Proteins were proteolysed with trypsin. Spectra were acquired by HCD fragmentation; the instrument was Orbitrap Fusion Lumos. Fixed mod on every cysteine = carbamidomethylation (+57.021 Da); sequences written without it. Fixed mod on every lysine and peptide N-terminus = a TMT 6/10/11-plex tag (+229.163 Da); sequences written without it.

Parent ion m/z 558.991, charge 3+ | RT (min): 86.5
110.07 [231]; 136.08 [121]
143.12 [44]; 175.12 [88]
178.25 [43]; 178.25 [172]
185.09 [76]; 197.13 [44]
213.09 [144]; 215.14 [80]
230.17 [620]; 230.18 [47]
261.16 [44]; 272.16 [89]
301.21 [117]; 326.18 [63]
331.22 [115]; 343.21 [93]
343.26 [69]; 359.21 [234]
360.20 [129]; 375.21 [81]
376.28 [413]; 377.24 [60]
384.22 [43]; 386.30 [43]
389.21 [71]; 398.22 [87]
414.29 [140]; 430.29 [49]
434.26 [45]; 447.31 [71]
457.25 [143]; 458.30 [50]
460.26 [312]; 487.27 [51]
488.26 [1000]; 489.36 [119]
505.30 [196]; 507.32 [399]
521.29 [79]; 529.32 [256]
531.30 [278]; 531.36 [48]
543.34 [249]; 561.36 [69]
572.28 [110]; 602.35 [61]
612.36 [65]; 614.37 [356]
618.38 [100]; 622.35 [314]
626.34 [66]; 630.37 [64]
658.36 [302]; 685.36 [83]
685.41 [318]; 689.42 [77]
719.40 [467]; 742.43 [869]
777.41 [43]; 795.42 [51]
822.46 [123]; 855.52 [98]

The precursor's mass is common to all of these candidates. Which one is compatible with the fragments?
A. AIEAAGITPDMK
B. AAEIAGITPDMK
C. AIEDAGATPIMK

A fits best. Matches (b and y ions) = 13 for A, 11 for B and 6 for C.

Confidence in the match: confident
Identified fragments: b6 (742.43) | whole tag (230.17) | y4 (719.40) | y1 (376.28) | y2 (507.32) | b4 (614.37) | b5 (685.41) | y3 (622.35) | y8²⁺ (531.30) | b3 (543.34) | int(PD) (213.09) | b2 (414.29) | y4²⁺ (360.20) | b1 (301.21) | b7 (855.52) | int(GIT) (272.16) | int(IT) (215.14) | int(PD-CO) (185.09) | int(IT-H2O) (197.13) | a2 (386.30)